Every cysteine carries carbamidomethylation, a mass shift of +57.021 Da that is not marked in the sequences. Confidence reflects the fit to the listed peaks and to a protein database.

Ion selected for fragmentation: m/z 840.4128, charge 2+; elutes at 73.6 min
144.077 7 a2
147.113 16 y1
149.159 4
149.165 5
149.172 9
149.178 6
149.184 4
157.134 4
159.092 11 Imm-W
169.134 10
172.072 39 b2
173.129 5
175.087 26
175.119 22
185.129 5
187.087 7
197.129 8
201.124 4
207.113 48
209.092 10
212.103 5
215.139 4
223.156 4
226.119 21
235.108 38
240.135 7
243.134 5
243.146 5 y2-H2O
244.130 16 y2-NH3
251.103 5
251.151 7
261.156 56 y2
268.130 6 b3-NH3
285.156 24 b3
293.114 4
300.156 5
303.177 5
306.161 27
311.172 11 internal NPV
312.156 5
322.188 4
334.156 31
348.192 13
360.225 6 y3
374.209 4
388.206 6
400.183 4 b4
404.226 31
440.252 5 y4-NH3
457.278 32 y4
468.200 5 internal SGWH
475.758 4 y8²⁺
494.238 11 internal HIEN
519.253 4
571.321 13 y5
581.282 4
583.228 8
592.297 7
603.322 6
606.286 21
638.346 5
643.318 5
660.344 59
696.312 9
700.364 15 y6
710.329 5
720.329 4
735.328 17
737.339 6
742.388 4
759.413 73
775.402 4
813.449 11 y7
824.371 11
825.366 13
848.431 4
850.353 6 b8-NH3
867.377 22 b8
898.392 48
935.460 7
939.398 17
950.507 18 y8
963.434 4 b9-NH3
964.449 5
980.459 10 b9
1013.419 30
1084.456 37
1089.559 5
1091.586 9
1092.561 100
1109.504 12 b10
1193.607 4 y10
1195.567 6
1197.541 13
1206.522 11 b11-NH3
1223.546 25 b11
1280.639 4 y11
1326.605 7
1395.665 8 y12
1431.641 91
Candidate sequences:
* NGIDSGWHIENPVNK (confidence 99%)
Modifications: none
Formula: C73H110N22O24
Mass error: +2.8 ppm
Intensity explained: 29%
Cleavages seen: 12 of 14
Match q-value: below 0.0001
Protein match: Leucine--tRNA ligase (leuS, Q8RIQ3)
Protein positions: 303-317
Organism: Fusobacterium nucleatum
Neutral mass: 1678.811 Da

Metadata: The sample originates from Fusobacterium nucleatum subsp. nucleatum ATCC 23726. The digest was prepared with trypsin. Instrument used: Orbitrap Fusion. Fragmentation used: HCD.